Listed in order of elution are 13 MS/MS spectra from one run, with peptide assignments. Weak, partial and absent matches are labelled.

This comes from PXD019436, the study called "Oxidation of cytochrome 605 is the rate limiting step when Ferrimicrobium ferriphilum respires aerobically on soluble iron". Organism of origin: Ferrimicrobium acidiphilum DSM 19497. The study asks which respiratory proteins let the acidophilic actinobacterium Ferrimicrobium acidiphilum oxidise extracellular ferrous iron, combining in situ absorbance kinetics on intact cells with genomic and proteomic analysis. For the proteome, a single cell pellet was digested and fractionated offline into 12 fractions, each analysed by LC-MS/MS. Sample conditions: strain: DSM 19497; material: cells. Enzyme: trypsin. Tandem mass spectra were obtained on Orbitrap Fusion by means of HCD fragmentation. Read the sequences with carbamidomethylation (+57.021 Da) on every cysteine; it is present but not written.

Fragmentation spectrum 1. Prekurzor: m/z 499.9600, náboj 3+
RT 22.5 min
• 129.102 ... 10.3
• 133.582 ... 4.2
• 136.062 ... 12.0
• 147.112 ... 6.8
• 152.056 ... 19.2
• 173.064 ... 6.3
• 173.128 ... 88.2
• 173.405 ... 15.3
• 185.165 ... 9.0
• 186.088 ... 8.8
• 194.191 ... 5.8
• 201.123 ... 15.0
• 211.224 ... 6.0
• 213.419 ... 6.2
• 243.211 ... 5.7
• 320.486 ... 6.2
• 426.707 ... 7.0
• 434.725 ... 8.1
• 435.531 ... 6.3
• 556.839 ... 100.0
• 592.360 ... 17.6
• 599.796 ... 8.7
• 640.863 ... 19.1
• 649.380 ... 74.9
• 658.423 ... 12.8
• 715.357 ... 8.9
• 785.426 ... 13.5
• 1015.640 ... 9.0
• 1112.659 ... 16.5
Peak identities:
  129.10 y1-H2O
  147.11 y1
  173.13 a2
  186.09 NA internal
  201.12 b2
  556.84 y11++
  592.36 y12++
  640.86 y13-NH3++
  649.38 y13++
  658.42 y6
  1112.66 y11
Putative peptide: TVNAPASAKPITSLK 90%
Share of listed intensity explained: 70% | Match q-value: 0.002

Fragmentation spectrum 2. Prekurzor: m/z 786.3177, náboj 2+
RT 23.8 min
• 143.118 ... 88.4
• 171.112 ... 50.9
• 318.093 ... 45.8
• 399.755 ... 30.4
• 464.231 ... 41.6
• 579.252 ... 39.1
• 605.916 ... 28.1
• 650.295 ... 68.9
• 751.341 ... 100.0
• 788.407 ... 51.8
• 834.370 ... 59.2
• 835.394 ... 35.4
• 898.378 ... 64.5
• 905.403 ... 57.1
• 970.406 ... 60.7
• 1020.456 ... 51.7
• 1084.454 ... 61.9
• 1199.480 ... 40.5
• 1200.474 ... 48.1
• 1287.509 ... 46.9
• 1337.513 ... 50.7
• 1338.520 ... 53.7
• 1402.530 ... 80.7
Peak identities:
  143.12 a2
  171.11 b2
  318.09 DSD internal
  464.23 y3
  579.25 y4
  650.30 y5
  751.34 y6
  898.38 y7
  1084.45 y9
  1199.48 y10
  1200.47 y10 M+1
Putative peptide: AVDSDDAM(+15.99)TADW(+31.99)AR 85%; or something unlisted 15%
Share of listed intensity explained: 52% | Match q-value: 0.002

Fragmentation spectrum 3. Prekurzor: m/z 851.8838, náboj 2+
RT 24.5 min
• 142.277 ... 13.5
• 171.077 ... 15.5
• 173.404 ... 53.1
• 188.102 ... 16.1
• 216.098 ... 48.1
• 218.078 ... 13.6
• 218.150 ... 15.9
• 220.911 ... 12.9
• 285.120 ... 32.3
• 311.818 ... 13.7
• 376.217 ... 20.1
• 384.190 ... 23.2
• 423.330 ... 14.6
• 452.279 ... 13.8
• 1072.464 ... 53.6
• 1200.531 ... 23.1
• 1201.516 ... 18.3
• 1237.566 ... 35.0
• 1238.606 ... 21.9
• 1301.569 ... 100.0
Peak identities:
  188.10 a2
  216.10 b2
  218.15 y2
  285.12 b3-H2O
  376.22 y4
  384.19 b4-H2O
  1072.46 y10
  1200.53 y11
  1237.57 y12-CH4SO
  1301.57 y12
Putative peptide: NTSVTQEM(+15.99)DAYASAAK 90%
Share of listed intensity explained: 66% | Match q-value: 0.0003

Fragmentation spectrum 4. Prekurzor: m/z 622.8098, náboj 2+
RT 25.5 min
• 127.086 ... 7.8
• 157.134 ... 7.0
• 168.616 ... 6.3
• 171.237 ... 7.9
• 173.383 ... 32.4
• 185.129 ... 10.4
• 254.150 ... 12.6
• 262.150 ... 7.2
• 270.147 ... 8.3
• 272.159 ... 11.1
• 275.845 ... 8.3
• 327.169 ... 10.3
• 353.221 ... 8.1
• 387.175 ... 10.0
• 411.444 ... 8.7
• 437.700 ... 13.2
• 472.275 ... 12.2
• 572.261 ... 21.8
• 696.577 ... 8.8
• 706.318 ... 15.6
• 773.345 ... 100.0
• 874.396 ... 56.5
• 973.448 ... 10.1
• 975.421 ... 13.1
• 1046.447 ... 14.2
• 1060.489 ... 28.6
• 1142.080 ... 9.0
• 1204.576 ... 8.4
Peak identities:
  157.13 a2
  185.13 b2
  254.15 b3-H2O
  272.16 b3
  353.22 b4-H2O
  387.18 y7++
  437.70 y8++
  472.28 b5
  773.35 y7
  874.40 y8
  973.45 y9
  1060.49 y10
Putative peptide: ALSVTPEDAEGR 90%
Share of listed intensity explained: 60% | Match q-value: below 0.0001

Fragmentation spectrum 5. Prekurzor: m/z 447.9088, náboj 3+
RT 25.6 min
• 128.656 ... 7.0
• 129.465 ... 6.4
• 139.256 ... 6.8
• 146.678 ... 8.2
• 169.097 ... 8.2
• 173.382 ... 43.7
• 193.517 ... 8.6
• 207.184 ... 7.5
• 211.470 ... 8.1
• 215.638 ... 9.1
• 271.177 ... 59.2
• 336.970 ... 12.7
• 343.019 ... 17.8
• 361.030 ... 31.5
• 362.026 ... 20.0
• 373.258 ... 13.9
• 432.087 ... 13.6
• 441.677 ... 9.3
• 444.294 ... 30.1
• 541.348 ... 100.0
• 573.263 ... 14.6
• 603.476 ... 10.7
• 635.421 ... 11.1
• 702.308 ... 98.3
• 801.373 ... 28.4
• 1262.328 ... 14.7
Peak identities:
  169.10 b2-H2O
  271.18 y5++
  373.26 y3
  444.29 y4
  541.35 y5
  573.26 b5
  702.31 b6
  801.37 b7
Putative peptide: SVRN(+0.98)DEVPAVVR 85%; or something unlisted 15%
Share of listed intensity explained: 59% | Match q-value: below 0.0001

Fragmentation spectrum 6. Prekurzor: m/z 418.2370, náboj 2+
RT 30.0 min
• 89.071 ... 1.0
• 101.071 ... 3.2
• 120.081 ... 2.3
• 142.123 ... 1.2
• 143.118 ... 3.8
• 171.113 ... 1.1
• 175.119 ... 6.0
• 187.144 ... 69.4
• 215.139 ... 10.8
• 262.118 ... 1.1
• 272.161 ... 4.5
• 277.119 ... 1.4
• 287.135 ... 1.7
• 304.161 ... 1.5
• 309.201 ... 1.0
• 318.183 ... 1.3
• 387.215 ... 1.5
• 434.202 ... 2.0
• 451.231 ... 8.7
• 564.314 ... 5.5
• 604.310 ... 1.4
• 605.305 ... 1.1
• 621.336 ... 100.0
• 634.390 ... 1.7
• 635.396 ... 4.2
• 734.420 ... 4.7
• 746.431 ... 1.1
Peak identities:
  120.08 imm. F
  143.12 LG-CO internal
  171.11 LG internal
  175.12 y1
  187.14 a2
  215.14 b2
  272.16 b3
  277.12 FE internal
  287.14 y2-NH3
  304.16 y2
  318.18 GLF internal
  434.20 y3-NH3
  451.23 y3
  564.31 y4
  604.31 y5-NH3
  621.34 y5
  734.42 y6
Putative peptide: TLGLFER 99%
Share of listed intensity explained: 93% | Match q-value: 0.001

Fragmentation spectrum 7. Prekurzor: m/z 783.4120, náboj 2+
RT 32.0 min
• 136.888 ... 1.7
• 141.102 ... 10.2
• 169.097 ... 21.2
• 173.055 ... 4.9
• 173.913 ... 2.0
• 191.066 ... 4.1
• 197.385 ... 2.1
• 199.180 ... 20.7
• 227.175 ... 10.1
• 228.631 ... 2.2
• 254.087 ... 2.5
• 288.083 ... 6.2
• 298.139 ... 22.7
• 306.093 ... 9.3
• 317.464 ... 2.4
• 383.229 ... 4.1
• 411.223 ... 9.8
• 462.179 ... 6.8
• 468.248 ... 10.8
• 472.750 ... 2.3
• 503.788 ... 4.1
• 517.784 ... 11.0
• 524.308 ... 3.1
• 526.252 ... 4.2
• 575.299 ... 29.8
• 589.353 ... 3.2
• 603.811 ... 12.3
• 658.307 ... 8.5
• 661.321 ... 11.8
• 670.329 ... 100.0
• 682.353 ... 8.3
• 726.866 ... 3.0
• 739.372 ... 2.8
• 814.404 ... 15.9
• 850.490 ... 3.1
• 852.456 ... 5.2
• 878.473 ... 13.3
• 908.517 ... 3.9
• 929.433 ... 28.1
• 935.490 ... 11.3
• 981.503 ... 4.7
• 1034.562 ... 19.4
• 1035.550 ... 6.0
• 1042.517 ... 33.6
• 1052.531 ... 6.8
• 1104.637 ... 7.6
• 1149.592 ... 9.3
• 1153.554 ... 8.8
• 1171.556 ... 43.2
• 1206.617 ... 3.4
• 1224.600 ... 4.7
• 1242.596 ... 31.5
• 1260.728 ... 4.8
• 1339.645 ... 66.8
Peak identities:
  141.10 PA-CO internal
  169.10 PA internal
  173.06 y2-H2O
  191.07 y2
  199.18 a2
  227.18 b2
  288.08 y3-H2O
  298.14 PAE internal
  306.09 y3
  411.22 LPAE internal
  462.18 y5
  468.25 PVGVD internal
  524.31 b5
  526.25 PAEID internal
  658.31 y7
  661.32 y13-H2O++
  670.33 y13++
  682.35 PAEIDR internal
  726.87 y14++
  814.40 y8
  908.52 b8
  929.43 y9
  1042.52 y10
  1104.64 b10
  1153.55 y11-H2O
  1171.56 y11
  1242.60 y12
  1260.73 b12
  1339.65 y13
Putative peptide: LLPAEIDRPVGVDGD 99%
Share of listed intensity explained: 75% | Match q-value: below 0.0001

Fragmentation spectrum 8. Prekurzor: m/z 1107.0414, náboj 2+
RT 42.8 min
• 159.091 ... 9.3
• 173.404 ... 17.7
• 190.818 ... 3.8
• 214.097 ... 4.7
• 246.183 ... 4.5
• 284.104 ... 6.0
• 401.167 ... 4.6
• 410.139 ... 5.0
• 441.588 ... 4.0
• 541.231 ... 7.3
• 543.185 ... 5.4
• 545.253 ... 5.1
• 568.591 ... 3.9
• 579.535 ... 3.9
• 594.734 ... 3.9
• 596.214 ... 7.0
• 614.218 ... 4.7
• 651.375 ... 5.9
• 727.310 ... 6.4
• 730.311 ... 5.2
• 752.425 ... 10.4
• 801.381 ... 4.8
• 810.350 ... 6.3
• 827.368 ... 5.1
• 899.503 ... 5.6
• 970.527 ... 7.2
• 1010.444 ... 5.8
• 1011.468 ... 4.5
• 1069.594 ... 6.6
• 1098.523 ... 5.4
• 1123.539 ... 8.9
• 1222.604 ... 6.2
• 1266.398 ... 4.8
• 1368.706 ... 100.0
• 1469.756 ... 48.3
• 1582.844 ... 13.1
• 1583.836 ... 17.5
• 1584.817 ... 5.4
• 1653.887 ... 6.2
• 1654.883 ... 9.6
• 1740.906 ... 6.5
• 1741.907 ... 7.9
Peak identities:
  159.09 imm. W
  246.18 y2
  284.10 b2-NH3
  401.17 TPSD internal
  541.23 FTYE internal
  543.19 b5-NH3
  614.22 b6-NH3
  651.38 y5
  727.31 b7-NH3
  752.43 y6
  827.37 b8-H2O
  899.50 y7
  970.53 y8
  1011.47 b10-H2O
  1069.59 y9
  1098.52 parent-NH3++
  1368.71 y12
  1469.76 y13
  1582.84 y14
  1583.84 y14 M+1
  1653.89 y15
  1654.88 y15 M+1
  1740.91 y16
  1741.91 y16 M+1
Putative peptide: WNN(+0.98)GSALTPSDVAFTYELVK 85%; or something unlisted 15%
Share of listed intensity explained: 74%

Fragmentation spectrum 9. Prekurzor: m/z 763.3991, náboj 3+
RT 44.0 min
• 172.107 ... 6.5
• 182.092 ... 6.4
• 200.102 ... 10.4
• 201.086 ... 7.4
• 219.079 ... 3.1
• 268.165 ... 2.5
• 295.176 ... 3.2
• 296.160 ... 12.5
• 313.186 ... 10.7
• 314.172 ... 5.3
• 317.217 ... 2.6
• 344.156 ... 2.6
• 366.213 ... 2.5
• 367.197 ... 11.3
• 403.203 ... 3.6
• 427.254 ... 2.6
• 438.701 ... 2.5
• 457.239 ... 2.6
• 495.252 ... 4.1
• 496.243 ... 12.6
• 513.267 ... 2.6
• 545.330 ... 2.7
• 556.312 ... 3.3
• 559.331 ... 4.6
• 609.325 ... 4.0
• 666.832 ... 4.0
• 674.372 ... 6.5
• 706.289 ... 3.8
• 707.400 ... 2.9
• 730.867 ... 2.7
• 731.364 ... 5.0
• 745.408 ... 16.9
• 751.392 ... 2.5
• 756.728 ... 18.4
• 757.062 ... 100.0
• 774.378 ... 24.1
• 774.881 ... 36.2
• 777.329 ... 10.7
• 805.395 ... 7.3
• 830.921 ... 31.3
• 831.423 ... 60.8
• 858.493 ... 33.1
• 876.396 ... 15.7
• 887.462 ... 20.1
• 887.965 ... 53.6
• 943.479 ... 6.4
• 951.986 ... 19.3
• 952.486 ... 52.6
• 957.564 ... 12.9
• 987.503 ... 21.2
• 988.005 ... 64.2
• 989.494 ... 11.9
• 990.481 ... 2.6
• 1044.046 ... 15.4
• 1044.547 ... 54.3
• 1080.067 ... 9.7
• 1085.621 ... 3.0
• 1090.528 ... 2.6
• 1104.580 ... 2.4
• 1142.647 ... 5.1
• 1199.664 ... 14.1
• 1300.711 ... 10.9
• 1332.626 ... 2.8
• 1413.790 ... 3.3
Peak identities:
  172.11 a2
  182.09 b2-H2O
  200.10 b2
  201.09 AE internal
  295.18 b3-H2O
  296.16 b3-NH3
  313.19 b3
  314.17 LAE internal
  366.21 b4-H2O
  367.20 b4-NH3
  403.20 y6++
  427.25 LAEI internal
  495.25 b5-H2O
  496.24 b5-NH3
  513.27 b5
  559.33 y4
  609.33 b6-NH3
  666.83 y11++
  730.87 y12++
  731.36 y12++ M+1
  756.73 parent-H2O+++
  757.06 parent-NH3+++
  774.38 y13++
  774.88 y13++ M+1
  805.40 y6
  830.92 y14++
  831.42 y14++ M+1
  887.46 y15++
  887.97 y15++ M+1
  943.48 y16-NH3++
  951.99 y16++
  952.49 y16++ M+1
  987.50 y17++
  988.01 y17++ M+1
  1044.05 y18++
  1044.55 y18++ M+1
Putative peptide: QALAEIISQVEALDMDEVRR with an M+2 precursor 99%
Share of listed intensity explained: 78% | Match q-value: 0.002

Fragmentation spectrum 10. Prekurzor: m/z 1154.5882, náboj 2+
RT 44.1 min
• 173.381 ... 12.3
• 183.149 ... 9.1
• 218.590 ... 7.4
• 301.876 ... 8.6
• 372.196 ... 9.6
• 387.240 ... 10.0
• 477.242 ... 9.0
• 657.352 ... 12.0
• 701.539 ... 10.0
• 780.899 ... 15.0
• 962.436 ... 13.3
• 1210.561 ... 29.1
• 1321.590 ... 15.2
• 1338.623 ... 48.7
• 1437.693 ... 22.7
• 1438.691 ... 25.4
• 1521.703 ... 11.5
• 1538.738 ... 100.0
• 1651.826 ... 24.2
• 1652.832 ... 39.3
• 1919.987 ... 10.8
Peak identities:
  372.20 b3-H2O
  962.44 y8
  1210.56 y10
  1321.59 y11-NH3
  1338.62 y11
  1437.69 y12
  1438.69 y12 M+1
  1521.70 y13-NH3
  1538.74 y13
  1651.83 y14
  1652.83 y14 M+1
Putative peptide: EIFGPIITVQTFDTEEEAIR 90%
Share of listed intensity explained: 76% | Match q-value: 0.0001

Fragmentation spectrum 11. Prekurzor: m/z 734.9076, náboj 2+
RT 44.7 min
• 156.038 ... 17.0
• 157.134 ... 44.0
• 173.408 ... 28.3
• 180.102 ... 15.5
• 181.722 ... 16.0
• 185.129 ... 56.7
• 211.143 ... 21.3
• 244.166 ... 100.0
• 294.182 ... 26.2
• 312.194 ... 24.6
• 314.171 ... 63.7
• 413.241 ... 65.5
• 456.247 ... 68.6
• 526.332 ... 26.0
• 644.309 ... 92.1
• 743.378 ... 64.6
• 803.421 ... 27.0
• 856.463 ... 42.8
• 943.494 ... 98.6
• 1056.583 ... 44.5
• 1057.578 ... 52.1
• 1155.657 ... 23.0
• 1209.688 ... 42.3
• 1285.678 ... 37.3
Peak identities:
  157.13 a2
  185.13 b2
  244.17 y2
  314.17 b3
  413.24 b4
  456.25 y4
  644.31 y6
  743.38 y7
  856.46 y8
  943.49 y9
  1056.58 y10
  1057.58 y10 M+1
  1155.66 y11
Putative peptide: AIEVLSLVGMPN(+0.98)PK 98%
Share of listed intensity explained: 74% | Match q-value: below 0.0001

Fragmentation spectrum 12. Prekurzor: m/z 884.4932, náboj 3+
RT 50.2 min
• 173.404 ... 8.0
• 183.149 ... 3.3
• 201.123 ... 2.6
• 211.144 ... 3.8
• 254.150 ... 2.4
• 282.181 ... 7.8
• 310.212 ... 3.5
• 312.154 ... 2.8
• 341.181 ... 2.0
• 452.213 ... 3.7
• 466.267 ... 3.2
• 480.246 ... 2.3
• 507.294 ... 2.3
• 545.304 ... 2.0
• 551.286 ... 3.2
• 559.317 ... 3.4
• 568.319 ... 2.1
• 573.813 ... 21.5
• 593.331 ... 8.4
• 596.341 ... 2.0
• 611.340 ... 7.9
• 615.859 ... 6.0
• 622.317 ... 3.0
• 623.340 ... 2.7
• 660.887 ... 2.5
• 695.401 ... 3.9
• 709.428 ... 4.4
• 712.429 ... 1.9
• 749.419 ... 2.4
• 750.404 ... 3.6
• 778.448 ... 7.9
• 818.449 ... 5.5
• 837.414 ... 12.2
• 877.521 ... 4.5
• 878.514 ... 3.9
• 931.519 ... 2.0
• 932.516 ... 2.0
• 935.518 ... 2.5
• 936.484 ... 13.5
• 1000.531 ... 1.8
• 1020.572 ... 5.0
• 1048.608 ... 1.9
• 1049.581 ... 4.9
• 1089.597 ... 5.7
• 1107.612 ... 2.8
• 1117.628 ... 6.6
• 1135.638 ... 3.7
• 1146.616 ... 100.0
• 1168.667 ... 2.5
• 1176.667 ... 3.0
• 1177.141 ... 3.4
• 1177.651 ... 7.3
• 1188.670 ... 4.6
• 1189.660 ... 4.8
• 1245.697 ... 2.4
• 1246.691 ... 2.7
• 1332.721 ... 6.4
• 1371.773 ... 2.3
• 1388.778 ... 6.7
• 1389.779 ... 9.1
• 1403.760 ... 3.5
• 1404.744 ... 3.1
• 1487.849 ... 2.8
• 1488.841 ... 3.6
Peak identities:
  183.15 PL-CO internal
  201.12 b2
  211.14 PL internal
  282.18 b3-H2O
  310.21 VPL internal
  312.15 VPD internal
  452.21 y3
  551.29 y4
  573.81 y10++
  593.33 b6-H2O
  596.34 PIVSQA internal
  611.34 b6
  622.32 y5
  623.34 y11++
  750.40 y14-NH3++
  837.41 y7
  935.52 b9
  936.48 y8
  1048.61 b10
  1049.58 y9
  1117.63 b11-H2O
  1135.64 b11
  1146.62 y10
  1176.67 y22++
  1245.70 y11
  1246.69 y11 M+1
  1332.72 y12
  1388.78 b14-H2O
  1389.78 b14-NH3
  1403.76 y13
  1487.85 b15-H2O
  1488.84 b15-NH3
Putative peptide: LSVPDVPLNLSLASVPIVSQAVW(+31.99)SK 90%
Share of listed intensity explained: 69% | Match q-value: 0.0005

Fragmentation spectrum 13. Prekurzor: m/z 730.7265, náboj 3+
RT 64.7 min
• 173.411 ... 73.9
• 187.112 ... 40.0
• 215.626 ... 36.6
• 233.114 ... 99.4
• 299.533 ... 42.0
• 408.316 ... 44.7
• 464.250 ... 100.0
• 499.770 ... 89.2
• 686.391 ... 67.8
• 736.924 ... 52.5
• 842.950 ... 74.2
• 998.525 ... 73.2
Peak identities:
  233.11 y2
  998.53 b11
Putative peptide: SALQNAASIAALFLTTEAAIVD 60%; or something unlisted 40%